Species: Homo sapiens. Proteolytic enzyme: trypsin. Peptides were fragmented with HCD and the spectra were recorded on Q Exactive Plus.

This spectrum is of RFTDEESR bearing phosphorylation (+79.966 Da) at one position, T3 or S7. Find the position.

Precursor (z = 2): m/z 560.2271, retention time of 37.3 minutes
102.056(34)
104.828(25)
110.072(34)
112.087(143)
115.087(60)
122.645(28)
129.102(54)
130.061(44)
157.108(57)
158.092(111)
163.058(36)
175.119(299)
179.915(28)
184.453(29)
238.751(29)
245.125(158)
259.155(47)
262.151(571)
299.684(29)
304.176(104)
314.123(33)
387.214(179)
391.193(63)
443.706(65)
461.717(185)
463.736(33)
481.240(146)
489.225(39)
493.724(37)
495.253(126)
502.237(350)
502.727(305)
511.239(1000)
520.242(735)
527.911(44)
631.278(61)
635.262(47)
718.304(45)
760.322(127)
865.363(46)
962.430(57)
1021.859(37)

The fragment evidence, y2 at 262.151, y3 at 391.193 and y5 at 635.262, agrees with T3 but not with S7. So it is T3: RFT(+79.97)DEESR.

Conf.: very strong, 99%
Peak assignments: Imm-E 102.056, Imm-R-NH3 112.087, y1-H2O 157.108, y1-NH3 158.092, y1 175.119, y2-NH3 245.125, y2 262.151, b2 304.176, b3-H3PO4 387.214, y3 391.193, b4-H3PO4 502.237, p-H3PO4 2+ 511.239, y4 520.242, b5-H3PO4 631.278, y5 635.262, y6-H3PO4 718.304, b6-H3PO4 760.322, y7-H3PO4 865.363